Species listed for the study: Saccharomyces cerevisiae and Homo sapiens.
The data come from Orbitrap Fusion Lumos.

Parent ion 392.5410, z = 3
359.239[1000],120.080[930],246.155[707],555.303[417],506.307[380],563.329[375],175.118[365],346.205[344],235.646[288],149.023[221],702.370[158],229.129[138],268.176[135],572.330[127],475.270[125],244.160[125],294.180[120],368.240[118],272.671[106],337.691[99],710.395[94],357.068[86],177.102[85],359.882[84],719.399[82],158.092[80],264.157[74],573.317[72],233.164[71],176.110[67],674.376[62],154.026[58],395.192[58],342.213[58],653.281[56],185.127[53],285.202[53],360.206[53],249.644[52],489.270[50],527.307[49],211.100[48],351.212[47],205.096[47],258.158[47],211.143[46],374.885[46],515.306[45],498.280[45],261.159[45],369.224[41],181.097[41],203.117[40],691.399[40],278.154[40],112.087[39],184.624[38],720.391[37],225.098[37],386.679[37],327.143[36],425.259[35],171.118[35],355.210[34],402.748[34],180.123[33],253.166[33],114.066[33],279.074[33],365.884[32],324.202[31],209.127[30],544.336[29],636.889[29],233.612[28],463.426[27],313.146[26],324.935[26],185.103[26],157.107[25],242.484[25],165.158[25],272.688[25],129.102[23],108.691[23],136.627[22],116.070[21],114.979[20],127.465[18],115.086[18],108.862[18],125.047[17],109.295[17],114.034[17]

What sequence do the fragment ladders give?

The precursor appears at m/z 392.5410 with charge 3+; its neutral mass is 1174.601 Da.

y series | from C-terminus | start H2O + H+ (19.018):
y1 175.118: +156.100 = R
y2 246.155: +71.037 = A
y3 359.239: +113.084 = L/I
y4 506.307: +147.068 = F
y5 563.329: +57.022 = G
y6 710.395: +147.066 = F
Final y -> MH+: 465.21 = an unread stretch

These singly charged ions give only part of the sequence: <gap 465.21>FGFLAR. Each L may be isoleucine.

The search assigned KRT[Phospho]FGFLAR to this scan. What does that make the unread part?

Gap 465.21 -> KRT[Phospho] (465.210)
Total: 1174.601 Da calculated, 1174.601 Da from the precursor.

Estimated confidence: 99%
Peak assignments: y3 359.24, imm. F 120.08, y2 246.16, y4 506.31, y5 563.33, y1 175.12, y2-NH3 229.13, b2-NH3 268.18, b5-H3PO4 572.33, y8-H3PO4++ 475.27, b3-H3PO4 368.24, y6 710.40, internal FG-CO 177.10, prec-H3PO4+++ 359.88, b6-H3PO4 719.40, y1-NH3 158.09, internal FL-CO 233.16, y3-NH3 342.21, b5-NH3 653.28, internal LA 185.13, b2 285.20, b6-H3PO4++ 360.21, internal FG 205.10, b4-H3PO4++ 258.16, b4-H3PO4 515.31, internal FL 261.16, imm. R-NH3 112.09, b3-H3PO4++ 184.62, b6-H3PO4 isotope 720.39, b3-NH3++ 225.10, b5-NH3++ 327.14, y3++ 180.12, b3++ 233.61, y1-H2O 157.11